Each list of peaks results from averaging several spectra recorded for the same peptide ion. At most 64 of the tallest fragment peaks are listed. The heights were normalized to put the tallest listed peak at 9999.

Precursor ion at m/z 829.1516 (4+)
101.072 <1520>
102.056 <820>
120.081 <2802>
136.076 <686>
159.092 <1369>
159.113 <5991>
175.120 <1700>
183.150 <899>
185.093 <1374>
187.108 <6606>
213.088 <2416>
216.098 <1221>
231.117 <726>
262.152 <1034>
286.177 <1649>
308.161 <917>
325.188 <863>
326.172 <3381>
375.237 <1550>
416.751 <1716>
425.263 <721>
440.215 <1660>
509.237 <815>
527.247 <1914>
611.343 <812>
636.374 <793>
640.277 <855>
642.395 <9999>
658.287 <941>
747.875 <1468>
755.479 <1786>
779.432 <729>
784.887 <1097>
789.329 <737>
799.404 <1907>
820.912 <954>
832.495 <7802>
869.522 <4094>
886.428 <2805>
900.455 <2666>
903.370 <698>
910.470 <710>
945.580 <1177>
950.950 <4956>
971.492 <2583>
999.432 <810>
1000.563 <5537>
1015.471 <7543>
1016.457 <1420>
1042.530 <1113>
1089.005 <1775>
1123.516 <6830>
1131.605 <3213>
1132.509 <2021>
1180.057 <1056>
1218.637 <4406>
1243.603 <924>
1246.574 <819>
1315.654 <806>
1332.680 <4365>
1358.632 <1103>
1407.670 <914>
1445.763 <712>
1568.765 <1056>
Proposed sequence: SVVSQPENGLYHFTWPLDSNAATGMWHIR
P(correct): 0.90
PTMs: none | Intensity explained: 30% | From protein: Alpha-2-macroglobulin (yfhM, P76578) | Residues: 436-464 | Protein's organism: Escherichia coli
Ions assigned:
- 101.072: imm(Q)
- 102.056: imm(E)
- 120.081: imm(F)
- 136.076: imm(Y)
- 159.092: imm(W)
- 159.113: a2
- 175.120: y1
- 187.108: b2
- 286.177: b3
- 326.172: int. PLD
- 425.263: y3
- 527.247: int. PLDSN
- 611.343: y4
- 784.887: y14^2
- 799.404: y6
- 900.455: y7
- 971.492: y8
- 1042.530: y9
- 1243.603: y11
- 1358.632: y12
- 1568.765: y14

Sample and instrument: Material from Escherichia coli was analysed. Fragmentation by HCD.